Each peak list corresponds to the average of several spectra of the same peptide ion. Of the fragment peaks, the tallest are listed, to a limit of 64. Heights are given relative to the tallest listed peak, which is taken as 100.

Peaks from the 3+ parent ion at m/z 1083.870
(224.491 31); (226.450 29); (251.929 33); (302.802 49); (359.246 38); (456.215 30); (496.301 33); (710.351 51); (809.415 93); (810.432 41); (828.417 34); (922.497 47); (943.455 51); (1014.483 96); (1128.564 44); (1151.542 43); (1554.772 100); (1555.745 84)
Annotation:
359.246 → y3
496.301 → y4
828.417 → y7
943.455 → y8
1014.483 → y9
710.351 → b6
809.415 → b7
922.497 → b8
1151.542 → b10
1554.772 → b14
810.432 → y7-H2O
456.215 → int. PTGAE
Rank 1: E[Glu->pyro-Glu]REELAVINDQFGAPTGAELLADC[Carbamidomethyl]TAHAIR
Match probability: 0.90
Mods: cyclisation to pyroglutamate on E1 and carbamidomethylation on C24
Bond coverage: 10 of 29
Source protein: dTDP-4-dehydrorhamnose reductase (rfbD, P37760)
Residues the ladder does not order: E1-A6, N9-D10, Q11-A14, P15-L21, C24-A26, A28-R30

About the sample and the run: The sample derives from Escherichia coli. Precursor fragmentation: HCD.